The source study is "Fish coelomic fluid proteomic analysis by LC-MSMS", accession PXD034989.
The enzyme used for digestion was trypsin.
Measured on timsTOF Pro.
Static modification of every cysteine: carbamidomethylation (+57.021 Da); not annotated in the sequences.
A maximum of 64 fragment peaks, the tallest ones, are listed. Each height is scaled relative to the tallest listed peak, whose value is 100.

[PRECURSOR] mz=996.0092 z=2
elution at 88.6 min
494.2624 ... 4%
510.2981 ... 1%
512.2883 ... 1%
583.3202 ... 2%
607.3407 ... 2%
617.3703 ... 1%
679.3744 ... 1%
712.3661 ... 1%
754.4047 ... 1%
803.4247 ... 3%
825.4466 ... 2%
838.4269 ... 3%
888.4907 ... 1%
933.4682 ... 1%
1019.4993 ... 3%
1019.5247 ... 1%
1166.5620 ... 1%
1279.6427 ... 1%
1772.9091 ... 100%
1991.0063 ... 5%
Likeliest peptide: FAPPAVELFSEGEEVTLR (probable, 90%)
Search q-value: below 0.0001
From protein: Ig-like domain-containing protein (A0A8C9YHN9)
Protein positions: 203-220
Measured neutral mass: 1990.004 Da
Peaks accounted for: 494.2624 [PPAVE internal], 583.3202 [b6], 607.3407 [PPAVEL internal], 617.3703 [y5], 712.3661 [b7], 803.4247 [y7], 825.4466 [b8], 838.4269 [y15++], 1019.4993 [y9], 1166.5620 [y10], 1279.6427 [y11], 1772.9091 [y16], 1991.0063 [parent]